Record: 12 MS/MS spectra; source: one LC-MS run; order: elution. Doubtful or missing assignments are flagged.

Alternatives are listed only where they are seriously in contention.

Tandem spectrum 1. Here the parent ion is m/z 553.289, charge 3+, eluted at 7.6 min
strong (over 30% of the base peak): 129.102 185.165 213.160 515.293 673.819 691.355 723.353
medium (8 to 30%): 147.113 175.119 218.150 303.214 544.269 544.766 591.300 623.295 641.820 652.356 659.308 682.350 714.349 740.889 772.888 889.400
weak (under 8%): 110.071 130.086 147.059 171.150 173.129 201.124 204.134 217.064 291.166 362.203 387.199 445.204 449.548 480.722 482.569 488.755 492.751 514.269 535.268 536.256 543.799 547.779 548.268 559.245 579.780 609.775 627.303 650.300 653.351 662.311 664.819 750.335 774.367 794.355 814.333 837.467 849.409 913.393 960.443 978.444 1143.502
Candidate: IVVTSC[+71.0371]M[+15.9949]GKHPDRK
P(correct): 75%
Competing matches: none of these, 25%
Fragment assignments: [(723.353, "y(12)²⁺"), (185.165, "a(2)"), (673.819, "y(11)²⁺"), (691.355, "y(12)-CH4SO²⁺"), (213.160, "b(2)"), (129.102, "y(1)-H2O"), (515.293, "y(4)"), (641.820, "y(11)-CH4SO²⁺"), (623.295, "y(10)²⁺"), (772.888, "y(13)²⁺"), (652.356, "y(5)"), (591.300, "y(10)-CH4SO²⁺"), (740.889, "y(13)-CH4SO²⁺"), (147.113, "y(1)"), (714.349, "y(12)-H2O²⁺"), (303.214, "y(2)"), (130.086, "y(1)-NH3"), (579.780, "y(9)²⁺"), (664.819, "y(11)-H2O²⁺"), (110.071, "imm. H"), (837.467, "y(7)"), (482.569, "y(12)³⁺"), (201.124, "int VT"), (547.779, "y(9)-CH4SO²⁺"), (449.548, "y(11)³⁺"), (173.129, "int VT-CO"), (492.751, "y(8)²⁺")]

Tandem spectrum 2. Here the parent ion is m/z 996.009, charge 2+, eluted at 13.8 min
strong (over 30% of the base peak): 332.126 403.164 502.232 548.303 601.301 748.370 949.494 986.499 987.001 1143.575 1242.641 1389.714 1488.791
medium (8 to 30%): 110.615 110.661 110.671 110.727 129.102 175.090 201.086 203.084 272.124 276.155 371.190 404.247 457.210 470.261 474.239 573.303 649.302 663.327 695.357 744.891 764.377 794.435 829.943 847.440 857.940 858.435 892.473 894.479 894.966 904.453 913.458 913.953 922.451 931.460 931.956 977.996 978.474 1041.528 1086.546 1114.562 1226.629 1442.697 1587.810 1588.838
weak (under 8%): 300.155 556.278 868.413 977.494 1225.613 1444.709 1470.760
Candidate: MAEAVVFVGHGKTDGSKEK isolated at M+1
P(correct): 99%
Chemical formula: C86H140N24O28S | Cleavages seen: 16 of 18 | Protein: Inositol-1-monophosphatase (Amuc_1242, B2URI2) | Protein positions: 147-165 | Protein's organism: Akkermansia muciniphila
Fragment assignments: [(1143.575, "y(11)"), (987.001, "prec-NH3²⁺"), (403.164, "b(4)"), (502.232, "b(5)"), (1389.714, "y(13)"), (986.499, "prec-H2O²⁺"), (548.303, "y(5)"), (601.301, "b(6)"), (1242.641, "y(12)"), (1488.791, "y(14)"), (949.494, "y(9)"), (332.126, "b(3)"), (748.370, "b(7)"), (474.239, "a(5)"), (744.891, "y(14)²⁺"), (922.451, "b(18)²⁺"), (1086.546, "y(10)"), (913.953, "b(18)-NH3²⁺"), (858.435, "b(17)²⁺+i"), (1442.697, "b(14)"), (764.377, "y(7)"), (857.940, "b(17)²⁺"), (203.084, "b(2)"), (695.357, "y(13)²⁺"), (829.943, "y(16)²⁺"), (794.435, "y(15)²⁺"), (1041.528, "b(10)"), (371.190, "int AEAV"), (913.458, "b(18)-H2O²⁺"), (1226.629, "b(12)"), (894.479, "y(17)²⁺"), (847.440, "b(8)"), (663.327, "y(6)"), (404.247, "y(3)"), (272.124, "int AEA"), (276.155, "y(2)"), (201.086, "int AE"), (129.102, "y(1)-H2O"), (573.303, "a(6)"), (892.473, "y(8)"), (175.090, "a(2)"), (904.453, "b(9)"), (300.155, "int EAV"), (1225.613, "y(12)-NH3"), (1470.760, "y(14)-H2O")]

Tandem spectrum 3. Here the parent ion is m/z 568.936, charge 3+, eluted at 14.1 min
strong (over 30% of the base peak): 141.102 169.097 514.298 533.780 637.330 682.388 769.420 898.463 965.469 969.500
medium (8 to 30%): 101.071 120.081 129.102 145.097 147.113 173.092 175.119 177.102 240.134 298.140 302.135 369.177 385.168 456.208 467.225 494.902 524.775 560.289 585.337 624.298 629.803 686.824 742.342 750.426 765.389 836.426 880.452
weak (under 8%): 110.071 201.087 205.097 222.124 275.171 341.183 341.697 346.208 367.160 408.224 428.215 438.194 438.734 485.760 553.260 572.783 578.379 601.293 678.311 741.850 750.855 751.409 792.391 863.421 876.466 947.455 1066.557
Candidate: GFQNGGC[+71.0371]GYGDFKKR
P(correct): 40%
Competing matches: none of these, 60%
Fragment assignments: [(177.102, "a(2)"), (120.081, "imm. F"), (742.342, "y(13)-NH3²⁺"), (101.071, "imm. Q"), (629.803, "y(11)²⁺"), (686.824, "y(12)²⁺"), (175.119, "y(1)"), (750.426, "y(6)"), (485.760, "y(8)²⁺"), (678.311, "y(12)-NH3²⁺"), (601.293, "y(10)²⁺"), (578.379, "y(4)"), (205.097, "b(2)"), (741.850, "y(13)-H2O²⁺"), (572.783, "y(9)²⁺"), (750.855, "y(13)²⁺")]

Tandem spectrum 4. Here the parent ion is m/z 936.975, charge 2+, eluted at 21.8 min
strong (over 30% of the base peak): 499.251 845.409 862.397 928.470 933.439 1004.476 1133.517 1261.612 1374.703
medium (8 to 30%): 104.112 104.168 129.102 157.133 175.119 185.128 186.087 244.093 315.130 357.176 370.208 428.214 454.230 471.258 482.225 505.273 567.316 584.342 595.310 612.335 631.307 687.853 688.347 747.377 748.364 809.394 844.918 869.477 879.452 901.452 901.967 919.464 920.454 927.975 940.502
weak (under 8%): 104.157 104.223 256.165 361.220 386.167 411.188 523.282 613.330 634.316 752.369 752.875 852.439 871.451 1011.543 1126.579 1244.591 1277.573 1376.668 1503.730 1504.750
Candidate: ALANEIKEAAN[+0.9840]NQGSSVR
P(correct): 50%
Competing matches: ALANEIKEAANNQ[+0.9840]GSSVR, 45%
Protein: Small ribosomal subunit protein uS7 (rpsG, B2UMU3) | Protein positions: 120-137 | Protein's organism: Akkermansia muciniphila
Fragment assignments, taking the likeliest candidate: [(1133.517, "y(11)"), (1261.612, "y(12)"), (1004.476, "y(10)"), (499.251, "b(5)"), (928.470, "prec-NH3²⁺"), (933.439, "y(9)"), (1374.703, "y(13)"), (862.397, "y(8)"), (505.273, "y(5)"), (809.394, "y(15)²⁺"), (482.225, "b(5)-NH3"), (844.918, "y(16)²⁺"), (869.477, "b(8)"), (927.975, "prec-H2O²⁺"), (612.335, "b(6)"), (315.130, "int ANE"), (747.377, "y(7)"), (185.128, "b(2)"), (175.119, "y(1)"), (940.502, "b(9)"), (428.214, "int LANE"), (748.364, "b(15)-NH3²⁺"), (631.307, "y(12)²⁺"), (595.310, "b(6)-NH3"), (687.853, "y(13)²⁺"), (157.133, "a(2)"), (244.093, "int NE"), (584.342, "a(6)"), (370.208, "b(4)"), (471.258, "a(5)"), (186.087, "int AN"), (901.452, "y(17)²⁺"), (357.176, "int NEI"), (1244.591, "y(12)-NH3"), (1503.730, "y(14)"), (852.439, "b(8)-NH3"), (752.875, "y(14)²⁺+i"), (361.220, "y(3)"), (256.165, "b(3)"), (1126.579, "b(11)"), (1011.543, "b(10)"), (752.369, "y(14)²⁺")]

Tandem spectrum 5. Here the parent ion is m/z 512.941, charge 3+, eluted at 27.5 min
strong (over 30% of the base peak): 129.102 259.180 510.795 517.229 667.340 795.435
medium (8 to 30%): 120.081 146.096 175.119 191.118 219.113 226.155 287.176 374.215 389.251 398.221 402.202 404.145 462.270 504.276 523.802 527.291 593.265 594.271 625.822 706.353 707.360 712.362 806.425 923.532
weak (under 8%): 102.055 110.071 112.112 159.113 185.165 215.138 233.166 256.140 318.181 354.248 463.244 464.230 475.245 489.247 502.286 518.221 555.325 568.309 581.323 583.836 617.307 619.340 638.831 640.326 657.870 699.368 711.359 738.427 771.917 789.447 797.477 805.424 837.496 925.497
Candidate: [+26.0157]-LFDDPKKYDLTR
P(correct): 75%
Competing matches: none of these, 25%
Fragment assignments: [(510.795, "y(8)²⁺"), (259.180, "a(2)"), (795.435, "y(6)"), (667.340, "y(5)"), (517.229, "b(4)"), (226.155, "int PK"), (625.822, "y(10)²⁺"), (402.202, "b(3)"), (389.251, "y(3)"), (287.176, "b(2)"), (462.270, "y(7)²⁺"), (120.081, "imm. F"), (504.276, "y(4)"), (398.221, "y(6)²⁺"), (175.119, "y(1)"), (923.532, "y(7)"), (112.112, "a(1)"), (354.248, "int PKK"), (215.138, "int LT"), (617.307, "y(10)-NH3²⁺"), (568.309, "y(9)²⁺"), (502.286, "y(8)-NH3²⁺")]

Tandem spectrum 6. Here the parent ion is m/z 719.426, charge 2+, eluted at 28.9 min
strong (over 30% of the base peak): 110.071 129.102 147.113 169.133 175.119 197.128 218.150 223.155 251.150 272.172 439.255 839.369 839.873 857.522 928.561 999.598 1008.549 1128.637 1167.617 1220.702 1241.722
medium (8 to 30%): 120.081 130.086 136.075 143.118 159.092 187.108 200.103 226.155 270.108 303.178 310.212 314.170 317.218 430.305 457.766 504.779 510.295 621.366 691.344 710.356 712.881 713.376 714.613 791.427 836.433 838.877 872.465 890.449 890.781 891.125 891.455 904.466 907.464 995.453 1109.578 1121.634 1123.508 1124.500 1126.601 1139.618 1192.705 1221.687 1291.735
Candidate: [+26.0157]-AVLEAAGVRDIVAK
P(correct): 75%
Competing matches: none of these, 25%
Fragment assignments: [(129.102, "y(1)-H2O"), (169.133, "a(2)"), (197.128, "b(2)"), (1241.722, "y(12)"), (1128.637, "y(11)"), (999.598, "y(10)"), (1220.702, "b(12)"), (928.561, "y(9)"), (218.150, "y(2)"), (857.522, "y(8)"), (1008.549, "b(10)"), (147.113, "y(1)"), (439.255, "b(4)"), (621.366, "y(12)²⁺"), (310.212, "b(3)"), (200.103, "int AAG"), (1291.735, "b(13)"), (1121.634, "b(11)"), (130.086, "y(1)-NH3"), (510.295, "b(5)"), (314.170, "int LEA"), (504.779, "b(10)²⁺"), (317.218, "y(3)"), (430.305, "y(4)"), (1192.705, "a(12)")]

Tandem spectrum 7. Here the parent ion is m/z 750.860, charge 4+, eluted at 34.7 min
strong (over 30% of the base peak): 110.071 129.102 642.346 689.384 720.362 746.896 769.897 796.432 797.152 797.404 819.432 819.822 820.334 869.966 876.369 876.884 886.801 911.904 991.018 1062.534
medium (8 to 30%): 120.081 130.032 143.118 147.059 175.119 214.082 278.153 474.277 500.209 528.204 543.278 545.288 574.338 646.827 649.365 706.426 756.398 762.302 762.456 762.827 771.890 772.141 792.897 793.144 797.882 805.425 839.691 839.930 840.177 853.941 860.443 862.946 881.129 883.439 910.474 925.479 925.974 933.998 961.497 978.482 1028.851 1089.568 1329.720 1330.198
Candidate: DGIIHLINSGSAALDGCM[+15.9949]ACT[-18.0106]GKDGQPVMK
P(correct): 20%
Competing matches: DGIIHLINSGSAALD[-18.0106]GCM[+15.9949]ACTGKDGQPVMK, 5%; DGIIHLINSGSAALDGCM[+15.9949]ACTGKD[-18.0106]GQPVMK, 5%; none of these, 70%
Fragment assignments, taking the likeliest candidate: [(129.102, "y(1)-H2O"), (876.369, "y(17)²⁺"), (110.071, "imm. H"), (911.904, "y(18)²⁺"), (474.277, "y(4)"), (1089.568, "b(11)-H2O"), (545.288, "b(11)-H2O²⁺"), (278.153, "y(2)"), (649.365, "b(6)"), (762.456, "b(7)")]

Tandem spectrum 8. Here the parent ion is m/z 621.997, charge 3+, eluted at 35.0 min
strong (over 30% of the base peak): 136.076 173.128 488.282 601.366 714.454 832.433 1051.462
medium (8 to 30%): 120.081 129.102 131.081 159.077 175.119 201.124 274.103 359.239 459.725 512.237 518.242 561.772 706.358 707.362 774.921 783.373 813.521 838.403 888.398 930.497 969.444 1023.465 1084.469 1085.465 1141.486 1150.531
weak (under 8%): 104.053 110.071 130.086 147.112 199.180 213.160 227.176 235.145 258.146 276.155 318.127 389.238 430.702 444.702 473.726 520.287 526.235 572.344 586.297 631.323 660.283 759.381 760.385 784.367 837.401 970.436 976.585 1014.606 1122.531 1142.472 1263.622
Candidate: SLDNRAGC[+71.0371]YVLIEALR
P(correct): 70%
Competing matches: none of these, 30%
Fragment assignments: [(714.454, "y(6)"), (601.366, "y(5)"), (832.433, "y(14)²⁺"), (488.282, "y(4)"), (173.128, "a(2)"), (136.076, "imm. Y"), (1051.462, "b(9)"), (813.521, "y(7)"), (888.398, "b(8)"), (1150.531, "b(10)"), (774.921, "y(13)²⁺"), (359.239, "y(3)"), (175.119, "y(1)"), (201.124, "b(2)"), (1023.465, "a(9)"), (199.180, "int LI-CO"), (1263.622, "b(11)"), (1122.531, "a(10)"), (976.585, "y(8)"), (526.235, "b(9)²⁺"), (444.702, "b(8)²⁺"), (213.160, "int VL"), (586.297, "b(5)"), (227.176, "int LI")]

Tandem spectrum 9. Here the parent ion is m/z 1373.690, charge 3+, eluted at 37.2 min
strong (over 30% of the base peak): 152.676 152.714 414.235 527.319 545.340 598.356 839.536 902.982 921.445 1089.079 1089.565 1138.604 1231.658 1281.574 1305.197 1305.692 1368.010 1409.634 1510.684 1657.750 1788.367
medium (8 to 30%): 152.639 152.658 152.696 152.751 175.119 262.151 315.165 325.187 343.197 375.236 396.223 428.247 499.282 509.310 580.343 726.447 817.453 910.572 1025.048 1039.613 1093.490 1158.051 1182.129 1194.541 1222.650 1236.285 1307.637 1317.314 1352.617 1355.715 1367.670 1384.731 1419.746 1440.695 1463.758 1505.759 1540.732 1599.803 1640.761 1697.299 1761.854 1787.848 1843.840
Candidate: AVTAALAKIAEAEHEKGNPFQVSVFTGASTGDSC[+71.0371]DGILSR
P(correct): 70%
Competing matches: none of these, 30%
Fragment assignments: [(545.340, "y(5)"), (1368.010, "prec-NH3³⁺"), (1138.604, "b(22)²⁺"), (921.445, "y(8)"), (1305.692, "b(25)²⁺+i"), (839.536, "b(9)"), (902.982, "b(18)²⁺"), (1231.658, "b(24)²⁺"), (414.235, "b(5)"), (527.319, "b(6)"), (1089.079, "b(21)²⁺"), (1409.634, "y(14)"), (598.356, "b(7)"), (1657.750, "y(16)"), (1510.684, "y(15)"), (1305.197, "b(25)²⁺"), (1281.574, "y(12)"), (1788.367, "y(34)-NH3²⁺"), (1640.761, "y(31)²⁺"), (1182.129, "b(23)²⁺"), (1355.715, "b(26)²⁺"), (1025.048, "b(20)²⁺"), (910.572, "b(10)"), (1367.670, "prec-H2O³⁺"), (1697.299, "y(32)²⁺"), (1039.613, "b(11)"), (1419.746, "b(28)²⁺"), (1194.541, "y(11)"), (1093.490, "y(10)"), (1843.840, "y(18)"), (1599.803, "b(32)²⁺"), (375.236, "y(3)"), (817.453, "b(16)²⁺"), (1440.695, "y(27)²⁺"), (1352.617, "y(13)"), (325.187, "b(4)-H2O"), (509.310, "b(6)-H2O"), (1158.051, "y(22)²⁺"), (1307.637, "y(25)²⁺"), (580.343, "b(7)-H2O"), (343.197, "b(4)"), (175.119, "y(1)"), (1787.848, "b(35)²⁺"), (315.165, "int EKG"), (262.151, "y(2)"), (396.223, "b(5)-H2O"), (726.447, "b(8)"), (1540.732, "y(29)²⁺")]

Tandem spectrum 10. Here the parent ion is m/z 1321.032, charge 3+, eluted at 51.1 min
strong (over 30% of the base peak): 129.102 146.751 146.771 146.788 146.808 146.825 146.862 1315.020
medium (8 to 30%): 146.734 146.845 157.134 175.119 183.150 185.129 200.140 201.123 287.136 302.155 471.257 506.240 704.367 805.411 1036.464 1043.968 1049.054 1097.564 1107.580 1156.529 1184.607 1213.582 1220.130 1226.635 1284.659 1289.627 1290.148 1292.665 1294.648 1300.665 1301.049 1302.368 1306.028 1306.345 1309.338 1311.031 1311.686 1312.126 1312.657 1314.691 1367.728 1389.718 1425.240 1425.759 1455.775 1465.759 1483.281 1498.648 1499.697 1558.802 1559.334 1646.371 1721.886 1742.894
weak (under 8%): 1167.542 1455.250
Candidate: GLMAKPSGEIIERPITANFREGLSVLEYFISTHGAR isolated at M+1
P(correct): 55%
Competing matches: GLMAKPSGEIIERPITAN[+0.9840]FREGLSVLEYFISTHGAR, 5%; none of these, 40%
Fragment assignments, taking the likeliest candidate: [(1315.020, "prec-NH3³⁺"), (175.119, "y(1)"), (1314.691, "prec-H2O³⁺"), (1367.728, "y(24)²⁺"), (1184.607, "b(22)²⁺"), (1284.659, "b(24)²⁺"), (1226.635, "b(12)"), (1721.886, "y(31)-NH3²⁺"), (302.155, "b(3)")]

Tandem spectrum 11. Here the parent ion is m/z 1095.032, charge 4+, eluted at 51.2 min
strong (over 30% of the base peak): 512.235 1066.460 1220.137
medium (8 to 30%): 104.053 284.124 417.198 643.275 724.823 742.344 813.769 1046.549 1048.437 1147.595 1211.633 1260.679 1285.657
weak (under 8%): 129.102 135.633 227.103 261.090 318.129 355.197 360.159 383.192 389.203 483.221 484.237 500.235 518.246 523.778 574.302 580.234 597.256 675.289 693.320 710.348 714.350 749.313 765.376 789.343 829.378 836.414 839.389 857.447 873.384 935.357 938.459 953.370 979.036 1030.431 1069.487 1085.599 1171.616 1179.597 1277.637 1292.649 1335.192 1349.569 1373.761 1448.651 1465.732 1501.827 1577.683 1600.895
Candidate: TTDVTGC[+71.0371]CTLPEGVEMVMPGDNVNLEVQLITPIAMEKAMR
P(correct): 70%
Competing matches: none of these, 30%
Fragment assignments: [(1220.137, "y(22)²⁺"), (512.235, "int PEGVE"), (1066.460, "b(10)"), (1046.549, "y(9)"), (1285.657, "y(23)²⁺"), (1147.595, "y(10)"), (1048.437, "b(10)-H2O"), (813.769, "y(22)³⁺"), (284.124, "int PEG"), (1260.679, "y(11)"), (643.275, "int PEGVEM"), (104.053, "imm. M"), (417.198, "b(4)"), (1211.633, "y(22)-NH3²⁺"), (318.129, "b(3)"), (749.313, "b(7)"), (383.192, "y(6)²⁺"), (1373.761, "y(12)"), (1501.827, "y(13)"), (483.221, "int PGDNV"), (1349.569, "b(13)"), (518.246, "b(5)"), (523.778, "y(9)²⁺"), (1335.192, "y(24)²⁺"), (1171.616, "y(21)²⁺"), (836.414, "y(7)"), (953.370, "b(9)"), (1577.683, "b(15)"), (1085.599, "y(19)²⁺"), (227.103, "int PE"), (574.302, "y(10)²⁺"), (389.203, "a(4)"), (360.159, "int VEM"), (1600.895, "y(14)"), (935.357, "b(9)-H2O"), (857.447, "y(23)³⁺"), (261.090, "int EM"), (765.376, "y(6)"), (979.036, "y(17)²⁺"), (500.235, "b(5)-H2O"), (1448.651, "b(14)")]

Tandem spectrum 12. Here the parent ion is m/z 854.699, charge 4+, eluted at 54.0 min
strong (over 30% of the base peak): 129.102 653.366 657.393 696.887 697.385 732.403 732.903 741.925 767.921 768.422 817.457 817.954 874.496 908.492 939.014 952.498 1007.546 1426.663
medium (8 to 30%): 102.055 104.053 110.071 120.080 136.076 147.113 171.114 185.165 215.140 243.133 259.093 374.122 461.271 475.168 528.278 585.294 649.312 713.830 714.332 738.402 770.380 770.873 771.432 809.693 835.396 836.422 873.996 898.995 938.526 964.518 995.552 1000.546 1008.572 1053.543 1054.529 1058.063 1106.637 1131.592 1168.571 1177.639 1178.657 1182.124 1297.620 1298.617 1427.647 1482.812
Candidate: AVLAHM[+15.9949]VDVTDEELELVAASGAAVVHNPVSNLK isolated at M+1
P(correct): 85%
Competing matches: SVLAHMVDVTDEELELVAASGAAVVHNPVSNLK isolated at M+1, 5%
Chemical formula: C148H244N40O50S | Cleavages seen: 21 of 32
Fragment assignments, taking the likeliest candidate: [(768.422, "y(16)²⁺+i"), (767.921, "y(16)²⁺"), (817.954, "y(17)²⁺+i"), (732.903, "y(15)²⁺+i"), (817.457, "y(17)²⁺"), (732.403, "y(15)²⁺"), (952.498, "b(9)"), (129.102, "y(1)-H2O"), (697.385, "y(14)²⁺+i"), (874.496, "y(18)²⁺+i"), (696.887, "y(14)²⁺"), (908.492, "y(8)"), (1426.663, "b(13)"), (1007.546, "y(9)"), (653.366, "y(13)²⁺"), (657.393, "y(6)"), (714.332, "b(13)²⁺+i"), (771.432, "y(7)"), (243.133, "int EL"), (713.830, "b(13)²⁺"), (102.055, "imm. E"), (873.996, "y(18)²⁺"), (738.402, "b(7)"), (938.526, "y(19)²⁺"), (649.312, "b(12)²⁺"), (110.071, "imm. H"), (1106.637, "y(10)"), (475.168, "int TDEE"), (1168.571, "b(11)"), (1053.543, "b(10)"), (1298.617, "b(12)+i"), (215.140, "int EL-CO"), (461.271, "y(4)"), (1297.620, "b(12)"), (147.113, "y(1)"), (259.093, "int EE"), (374.122, "int DEE"), (770.380, "b(14)²⁺"), (104.053, "imm. M"), (171.114, "b(2)")]

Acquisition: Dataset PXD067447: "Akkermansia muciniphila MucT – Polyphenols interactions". The analysed material came from Akkermansia muciniphila ATCC BAA-835. Sample details: strain: MucT (ATCC BAA-835); material: cells; medium: basal medium; treatment: vehicle control; time: 21 h. The proteins underwent trypsin digestion. Instrument and fragmentation method: Orbitrap Exploris 480, HCD.